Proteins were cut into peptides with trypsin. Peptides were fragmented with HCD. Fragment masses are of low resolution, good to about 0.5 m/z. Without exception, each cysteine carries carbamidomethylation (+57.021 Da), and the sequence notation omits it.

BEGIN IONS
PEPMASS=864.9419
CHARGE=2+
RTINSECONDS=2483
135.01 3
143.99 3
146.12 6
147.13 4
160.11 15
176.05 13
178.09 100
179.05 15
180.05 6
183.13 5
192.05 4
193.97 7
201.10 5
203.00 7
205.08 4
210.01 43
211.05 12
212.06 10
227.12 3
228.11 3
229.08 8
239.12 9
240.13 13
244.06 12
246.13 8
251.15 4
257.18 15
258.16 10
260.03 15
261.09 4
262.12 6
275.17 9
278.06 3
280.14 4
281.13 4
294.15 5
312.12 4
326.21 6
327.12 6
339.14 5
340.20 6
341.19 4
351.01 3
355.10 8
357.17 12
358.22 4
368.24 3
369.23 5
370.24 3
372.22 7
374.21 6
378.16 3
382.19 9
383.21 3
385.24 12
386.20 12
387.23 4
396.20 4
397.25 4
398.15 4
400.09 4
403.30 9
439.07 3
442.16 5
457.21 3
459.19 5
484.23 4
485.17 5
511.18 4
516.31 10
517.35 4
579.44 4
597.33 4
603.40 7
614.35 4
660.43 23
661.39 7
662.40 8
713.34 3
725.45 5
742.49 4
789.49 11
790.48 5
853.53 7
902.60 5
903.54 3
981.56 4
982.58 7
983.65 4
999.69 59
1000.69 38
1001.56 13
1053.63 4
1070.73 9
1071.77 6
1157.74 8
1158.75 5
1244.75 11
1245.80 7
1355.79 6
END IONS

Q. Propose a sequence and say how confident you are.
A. IDQQSSAPLEGSLQQK (confidence 0.99)

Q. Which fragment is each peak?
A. 201.10 a2, 229.08 b2, 257.18 y2-H2O, 275.17 y2, 339.14 b3-H2O, 340.20 b3-NH3, 357.17 b3, 358.22 b3 iso1, 385.24 y3-H2O, 386.20 y3-NH3, 387.23 y3-NH3 iso1, 403.30 y3, 457.21 a4, 485.17 b4, 516.31 y4, 517.35 y4 iso1, 603.40 y5, 660.43 y6, 661.39 y6 iso1, 713.34 b7-NH3, 789.49 y7, 790.48 y7 iso1, 902.60 y8, 903.54 y8 iso1, 981.56 y9-H2O, 982.58 y9-NH3, 983.65 y9-NH3 iso1, 999.69 y9, 1000.69 y9 iso1, 1053.63 y10-NH3, 1070.73 y10, 1071.77 y10 iso1, 1157.74 y11, 1158.75 y11 iso1, 1244.75 y12, 1245.80 y12 iso1, 1355.79 y13-NH3